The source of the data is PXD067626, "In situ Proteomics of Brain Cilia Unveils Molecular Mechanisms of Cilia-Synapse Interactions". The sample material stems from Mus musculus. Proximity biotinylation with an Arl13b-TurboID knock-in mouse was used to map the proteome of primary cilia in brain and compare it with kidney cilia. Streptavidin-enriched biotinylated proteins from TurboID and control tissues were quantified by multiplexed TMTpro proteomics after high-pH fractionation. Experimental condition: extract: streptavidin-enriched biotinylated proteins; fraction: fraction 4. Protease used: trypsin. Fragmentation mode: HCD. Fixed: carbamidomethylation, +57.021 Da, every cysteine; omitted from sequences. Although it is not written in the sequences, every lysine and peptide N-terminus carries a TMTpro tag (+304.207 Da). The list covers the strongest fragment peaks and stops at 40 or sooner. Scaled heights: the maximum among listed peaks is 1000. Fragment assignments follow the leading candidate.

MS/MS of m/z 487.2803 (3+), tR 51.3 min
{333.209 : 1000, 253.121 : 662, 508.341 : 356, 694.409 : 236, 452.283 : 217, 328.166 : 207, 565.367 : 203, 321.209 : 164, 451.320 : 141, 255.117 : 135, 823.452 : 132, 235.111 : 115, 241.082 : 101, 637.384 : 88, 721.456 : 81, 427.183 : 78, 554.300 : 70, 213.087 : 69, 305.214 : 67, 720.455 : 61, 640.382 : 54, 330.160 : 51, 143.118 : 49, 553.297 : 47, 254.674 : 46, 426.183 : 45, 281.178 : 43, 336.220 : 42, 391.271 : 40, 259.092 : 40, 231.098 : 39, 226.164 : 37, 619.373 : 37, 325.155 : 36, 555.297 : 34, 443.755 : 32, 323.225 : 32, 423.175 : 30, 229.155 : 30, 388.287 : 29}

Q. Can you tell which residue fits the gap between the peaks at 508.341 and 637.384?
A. The distance between the peaks is 129.043, which fits the residue mass of glutamate (E), 129.043.

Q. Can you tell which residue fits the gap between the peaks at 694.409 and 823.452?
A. The spacing of 129.043 matches glutamate (E), whose residue mass is 129.043.

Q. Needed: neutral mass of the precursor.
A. It comes to 1458.819 Da, via (m/z − 1.00728) × 3.

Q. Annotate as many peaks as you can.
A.
226.164 y1++
254.674 y2++
305.214 intact tag
451.320 y1
452.283 b1
508.341 y2
565.367 b2
619.373 y3-H2O
637.384 y3
694.409 b3
823.452 b4

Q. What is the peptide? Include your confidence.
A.
1) FLEEEGK (confidence 0.99)

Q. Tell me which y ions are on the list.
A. y1, y2 and y3.

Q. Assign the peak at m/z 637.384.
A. m/z 637.384 corresponds to y3, i.e. the last 3 residues (EGK), charge 1+.

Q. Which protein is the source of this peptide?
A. Threonine synthase-like 1 (Thnsl1, Q8BH55), residues 111 to 117.